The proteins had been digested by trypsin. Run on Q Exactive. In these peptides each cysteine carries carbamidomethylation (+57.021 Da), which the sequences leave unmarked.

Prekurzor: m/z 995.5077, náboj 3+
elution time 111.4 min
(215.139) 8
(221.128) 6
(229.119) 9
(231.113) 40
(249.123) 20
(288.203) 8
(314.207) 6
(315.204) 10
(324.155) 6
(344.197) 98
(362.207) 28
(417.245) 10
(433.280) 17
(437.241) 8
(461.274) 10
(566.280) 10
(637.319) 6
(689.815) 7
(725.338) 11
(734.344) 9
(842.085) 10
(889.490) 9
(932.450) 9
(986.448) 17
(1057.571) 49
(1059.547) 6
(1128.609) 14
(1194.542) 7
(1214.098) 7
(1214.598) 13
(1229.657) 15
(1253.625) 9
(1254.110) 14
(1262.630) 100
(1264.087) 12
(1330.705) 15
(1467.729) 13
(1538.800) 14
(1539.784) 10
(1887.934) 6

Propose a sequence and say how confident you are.
FTLVPPEIEAYADAHTTAPAPLFDELR
Chance of being right: 99%

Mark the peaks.
- 215.139: int TL
- 221.128: a2+
- 231.113: b2-H2O+
- 249.123: b2+
- 288.203: y2+
- 314.207: int TLV
- 324.155: int PPE
- 344.197: b3-H2O+
- 362.207: b3+
- 417.245: y3+
- 433.280: a4+
- 437.241: int PPEI
- 461.274: b4+
- 566.280: int PPEIE
- 637.319: int PPEIEA
- 889.490: y7+
- 1057.571: y9+
- 1128.609: y10+
- 1214.098: y22++
- 1214.598: y22++ M+1
- 1229.657: y11+
- 1253.625: y23-H2O++
- 1254.110: y23-NH3++
- 1262.630: y23++
- 1330.705: y12+
- 1538.800: y14+
- 1887.934: y17+

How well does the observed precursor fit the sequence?
The computed m/z is 995.5062; the error is therefore +1.5 ppm.